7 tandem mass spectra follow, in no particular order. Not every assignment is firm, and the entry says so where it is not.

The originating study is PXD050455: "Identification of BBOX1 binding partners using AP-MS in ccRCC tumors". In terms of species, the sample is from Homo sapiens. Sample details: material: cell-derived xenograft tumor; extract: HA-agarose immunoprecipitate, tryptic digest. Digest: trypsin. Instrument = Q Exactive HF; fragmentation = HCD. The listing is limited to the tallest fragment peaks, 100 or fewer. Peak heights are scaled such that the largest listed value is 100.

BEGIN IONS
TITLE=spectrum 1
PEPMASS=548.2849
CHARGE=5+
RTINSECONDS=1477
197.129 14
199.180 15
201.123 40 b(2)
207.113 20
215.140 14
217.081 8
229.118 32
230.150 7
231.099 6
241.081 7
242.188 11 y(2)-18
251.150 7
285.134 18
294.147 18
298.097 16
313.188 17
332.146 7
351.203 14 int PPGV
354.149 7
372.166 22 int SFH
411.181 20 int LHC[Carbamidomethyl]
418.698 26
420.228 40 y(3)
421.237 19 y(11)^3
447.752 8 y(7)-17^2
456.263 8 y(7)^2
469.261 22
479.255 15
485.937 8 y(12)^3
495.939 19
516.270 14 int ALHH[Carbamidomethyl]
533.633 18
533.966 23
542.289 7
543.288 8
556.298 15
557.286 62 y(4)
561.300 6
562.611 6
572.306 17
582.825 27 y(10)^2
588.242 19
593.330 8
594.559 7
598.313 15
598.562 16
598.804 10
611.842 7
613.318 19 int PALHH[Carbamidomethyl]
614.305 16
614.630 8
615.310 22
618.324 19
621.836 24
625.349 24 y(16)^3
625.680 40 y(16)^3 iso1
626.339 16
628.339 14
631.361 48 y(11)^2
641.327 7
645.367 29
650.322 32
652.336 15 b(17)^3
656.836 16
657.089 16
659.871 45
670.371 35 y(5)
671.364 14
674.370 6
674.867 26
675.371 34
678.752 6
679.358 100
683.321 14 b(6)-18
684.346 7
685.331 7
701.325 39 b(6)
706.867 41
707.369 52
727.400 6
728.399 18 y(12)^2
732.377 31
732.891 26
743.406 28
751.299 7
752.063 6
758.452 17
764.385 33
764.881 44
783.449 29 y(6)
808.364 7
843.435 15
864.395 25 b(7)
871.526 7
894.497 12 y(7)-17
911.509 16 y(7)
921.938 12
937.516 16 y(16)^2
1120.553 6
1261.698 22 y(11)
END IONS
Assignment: LSFHTDYPALHH[Carbamidomethyl]PPGVQLLHC[Carbamidomethyl]IK
Estimated probability: 0.65
Lower-ranked matches: LSFHTDYPALH[Carbamidomethyl]HPPGVQLLHC[Carbamidomethyl]IK [0.05]
These differ only in where the modification sits.

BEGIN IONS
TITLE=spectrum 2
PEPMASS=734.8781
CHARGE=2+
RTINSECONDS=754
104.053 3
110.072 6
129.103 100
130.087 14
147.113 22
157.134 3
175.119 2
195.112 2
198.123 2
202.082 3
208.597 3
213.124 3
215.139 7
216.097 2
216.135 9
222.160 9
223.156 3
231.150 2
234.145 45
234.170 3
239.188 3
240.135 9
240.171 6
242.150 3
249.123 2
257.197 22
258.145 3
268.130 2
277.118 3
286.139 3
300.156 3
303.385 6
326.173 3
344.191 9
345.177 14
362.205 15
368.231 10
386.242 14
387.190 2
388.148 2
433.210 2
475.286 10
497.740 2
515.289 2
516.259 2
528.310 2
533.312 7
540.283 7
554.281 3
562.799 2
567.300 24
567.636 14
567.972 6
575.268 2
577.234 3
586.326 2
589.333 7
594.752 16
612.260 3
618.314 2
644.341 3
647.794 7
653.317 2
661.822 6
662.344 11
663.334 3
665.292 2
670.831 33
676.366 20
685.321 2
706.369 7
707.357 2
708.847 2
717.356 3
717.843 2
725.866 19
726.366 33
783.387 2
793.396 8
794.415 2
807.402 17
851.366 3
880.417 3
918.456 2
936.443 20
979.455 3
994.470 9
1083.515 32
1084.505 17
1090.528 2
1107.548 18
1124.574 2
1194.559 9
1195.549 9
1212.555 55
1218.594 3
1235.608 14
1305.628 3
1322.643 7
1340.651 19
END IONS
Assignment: no peptide assigned

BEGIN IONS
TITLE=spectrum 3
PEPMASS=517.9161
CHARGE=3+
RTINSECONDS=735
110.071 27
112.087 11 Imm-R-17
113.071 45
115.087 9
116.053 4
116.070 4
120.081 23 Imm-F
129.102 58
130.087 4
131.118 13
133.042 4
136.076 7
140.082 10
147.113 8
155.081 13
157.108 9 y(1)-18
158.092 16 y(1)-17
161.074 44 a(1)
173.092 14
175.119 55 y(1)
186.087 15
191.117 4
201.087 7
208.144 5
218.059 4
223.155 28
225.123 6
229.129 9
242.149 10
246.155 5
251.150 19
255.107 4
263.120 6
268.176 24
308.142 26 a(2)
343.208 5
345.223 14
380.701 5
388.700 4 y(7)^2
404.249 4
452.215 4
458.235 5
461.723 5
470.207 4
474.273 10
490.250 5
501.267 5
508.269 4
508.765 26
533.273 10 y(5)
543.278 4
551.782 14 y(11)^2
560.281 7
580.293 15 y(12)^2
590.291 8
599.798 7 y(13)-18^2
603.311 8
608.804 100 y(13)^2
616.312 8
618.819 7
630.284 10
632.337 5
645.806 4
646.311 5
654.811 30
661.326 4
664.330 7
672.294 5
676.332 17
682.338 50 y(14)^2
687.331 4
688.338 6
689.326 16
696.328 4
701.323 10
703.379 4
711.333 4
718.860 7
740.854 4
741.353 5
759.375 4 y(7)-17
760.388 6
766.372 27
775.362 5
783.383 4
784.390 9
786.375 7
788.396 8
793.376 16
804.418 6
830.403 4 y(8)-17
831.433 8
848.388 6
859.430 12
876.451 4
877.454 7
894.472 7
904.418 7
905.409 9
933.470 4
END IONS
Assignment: [Carbamidomethyl]-MFGGPGTASRPSSSR
Estimated probability: 0.60
Lower-ranked matches: M[Carbamidomethyl]FGGPGTASRPSSSR [0.30]
These differ only in where the modification sits.

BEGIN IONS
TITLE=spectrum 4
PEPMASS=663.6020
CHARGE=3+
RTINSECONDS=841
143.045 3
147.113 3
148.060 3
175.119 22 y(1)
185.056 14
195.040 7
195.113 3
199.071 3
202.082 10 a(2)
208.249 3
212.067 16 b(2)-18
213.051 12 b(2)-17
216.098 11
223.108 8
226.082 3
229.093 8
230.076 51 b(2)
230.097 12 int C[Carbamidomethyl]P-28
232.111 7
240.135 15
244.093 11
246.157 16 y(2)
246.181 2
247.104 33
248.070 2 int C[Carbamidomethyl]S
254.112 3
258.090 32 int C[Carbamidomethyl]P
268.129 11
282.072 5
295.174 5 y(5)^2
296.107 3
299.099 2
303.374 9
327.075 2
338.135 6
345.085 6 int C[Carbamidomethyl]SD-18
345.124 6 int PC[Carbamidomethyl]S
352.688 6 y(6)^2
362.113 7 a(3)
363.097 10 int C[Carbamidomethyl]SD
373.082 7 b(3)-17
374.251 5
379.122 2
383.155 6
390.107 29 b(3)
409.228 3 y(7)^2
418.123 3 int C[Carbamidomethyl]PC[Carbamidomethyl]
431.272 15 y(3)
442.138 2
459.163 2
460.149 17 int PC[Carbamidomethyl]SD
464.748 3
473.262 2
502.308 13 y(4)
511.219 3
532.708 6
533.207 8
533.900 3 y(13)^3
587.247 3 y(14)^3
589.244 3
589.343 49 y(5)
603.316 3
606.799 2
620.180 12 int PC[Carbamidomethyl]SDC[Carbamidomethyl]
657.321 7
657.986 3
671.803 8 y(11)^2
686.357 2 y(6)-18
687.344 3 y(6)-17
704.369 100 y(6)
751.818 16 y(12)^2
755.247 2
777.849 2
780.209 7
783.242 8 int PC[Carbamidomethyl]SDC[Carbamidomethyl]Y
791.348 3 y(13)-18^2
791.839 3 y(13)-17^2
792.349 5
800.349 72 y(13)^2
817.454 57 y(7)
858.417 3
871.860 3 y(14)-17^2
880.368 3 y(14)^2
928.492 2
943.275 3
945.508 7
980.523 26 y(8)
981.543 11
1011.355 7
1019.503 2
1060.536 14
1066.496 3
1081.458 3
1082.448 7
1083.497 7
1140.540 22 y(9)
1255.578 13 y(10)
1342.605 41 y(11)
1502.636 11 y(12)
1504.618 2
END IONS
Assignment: DNC[Carbamidomethyl]PC[Carbamidomethyl]SDC[Carbamidomethyl]YLDSAK[Carbamidomethyl]AR
Estimated probability: 0.75

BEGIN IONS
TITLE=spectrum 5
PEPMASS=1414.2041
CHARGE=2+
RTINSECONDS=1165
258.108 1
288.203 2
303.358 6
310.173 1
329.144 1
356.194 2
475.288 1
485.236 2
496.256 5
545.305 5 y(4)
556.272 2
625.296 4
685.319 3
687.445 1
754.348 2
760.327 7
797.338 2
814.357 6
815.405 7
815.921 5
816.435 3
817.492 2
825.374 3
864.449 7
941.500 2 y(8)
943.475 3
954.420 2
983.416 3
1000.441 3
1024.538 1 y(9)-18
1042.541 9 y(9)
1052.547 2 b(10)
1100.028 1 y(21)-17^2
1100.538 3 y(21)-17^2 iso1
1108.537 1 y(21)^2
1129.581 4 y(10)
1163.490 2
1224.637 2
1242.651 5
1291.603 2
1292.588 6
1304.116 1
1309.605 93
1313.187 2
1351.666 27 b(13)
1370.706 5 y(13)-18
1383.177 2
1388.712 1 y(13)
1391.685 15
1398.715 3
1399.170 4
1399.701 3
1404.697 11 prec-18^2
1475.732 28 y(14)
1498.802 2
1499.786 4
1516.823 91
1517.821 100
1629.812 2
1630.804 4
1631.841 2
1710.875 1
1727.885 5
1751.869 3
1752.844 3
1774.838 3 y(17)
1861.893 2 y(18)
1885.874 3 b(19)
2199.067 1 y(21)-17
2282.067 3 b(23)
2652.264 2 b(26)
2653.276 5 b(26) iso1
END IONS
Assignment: MAPTPIPTRSPSDSSTASTPVAEQIER at M+1
Estimated probability: 0.90

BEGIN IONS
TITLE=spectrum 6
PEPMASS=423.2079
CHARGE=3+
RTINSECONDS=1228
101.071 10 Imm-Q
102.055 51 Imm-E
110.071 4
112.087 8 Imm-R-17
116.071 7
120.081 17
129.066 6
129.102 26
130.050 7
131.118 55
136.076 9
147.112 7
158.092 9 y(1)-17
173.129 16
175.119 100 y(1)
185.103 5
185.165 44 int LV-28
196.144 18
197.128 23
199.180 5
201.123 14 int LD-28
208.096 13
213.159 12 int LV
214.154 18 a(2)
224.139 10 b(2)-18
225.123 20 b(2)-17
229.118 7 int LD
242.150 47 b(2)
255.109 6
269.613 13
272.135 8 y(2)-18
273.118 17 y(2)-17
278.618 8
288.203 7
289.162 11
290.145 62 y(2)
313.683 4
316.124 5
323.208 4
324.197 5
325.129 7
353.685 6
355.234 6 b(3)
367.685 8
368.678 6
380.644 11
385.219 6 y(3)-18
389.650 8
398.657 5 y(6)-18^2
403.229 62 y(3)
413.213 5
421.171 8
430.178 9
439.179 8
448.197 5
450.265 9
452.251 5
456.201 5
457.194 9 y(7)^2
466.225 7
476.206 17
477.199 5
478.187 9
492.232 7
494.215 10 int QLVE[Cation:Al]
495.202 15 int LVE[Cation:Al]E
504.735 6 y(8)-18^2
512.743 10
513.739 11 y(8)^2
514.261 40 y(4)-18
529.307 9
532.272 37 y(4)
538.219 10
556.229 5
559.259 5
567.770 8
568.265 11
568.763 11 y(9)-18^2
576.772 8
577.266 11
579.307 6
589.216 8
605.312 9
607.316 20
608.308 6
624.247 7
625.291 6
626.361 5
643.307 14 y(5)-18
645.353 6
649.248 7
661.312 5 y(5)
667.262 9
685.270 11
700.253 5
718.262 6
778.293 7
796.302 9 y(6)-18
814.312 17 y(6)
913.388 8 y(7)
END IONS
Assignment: IQLVEEELDR, carrying an aluminium ion in place of three protons (+23.958 Da) at an undetermined site
Estimated probability: 0.90

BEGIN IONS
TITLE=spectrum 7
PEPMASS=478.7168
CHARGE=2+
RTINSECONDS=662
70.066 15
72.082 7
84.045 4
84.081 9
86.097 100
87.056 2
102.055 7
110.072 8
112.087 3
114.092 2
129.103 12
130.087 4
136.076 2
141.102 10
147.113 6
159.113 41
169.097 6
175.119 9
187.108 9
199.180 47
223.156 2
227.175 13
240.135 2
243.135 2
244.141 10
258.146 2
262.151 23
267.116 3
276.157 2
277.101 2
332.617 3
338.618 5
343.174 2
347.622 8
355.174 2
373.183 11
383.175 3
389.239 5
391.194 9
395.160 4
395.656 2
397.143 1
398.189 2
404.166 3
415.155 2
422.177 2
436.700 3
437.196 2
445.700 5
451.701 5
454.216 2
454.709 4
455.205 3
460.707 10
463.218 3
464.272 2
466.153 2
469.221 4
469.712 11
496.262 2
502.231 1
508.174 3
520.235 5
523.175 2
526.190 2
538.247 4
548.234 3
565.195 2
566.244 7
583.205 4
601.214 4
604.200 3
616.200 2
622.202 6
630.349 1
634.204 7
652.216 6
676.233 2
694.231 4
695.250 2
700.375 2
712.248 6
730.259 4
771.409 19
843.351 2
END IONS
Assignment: no reliable match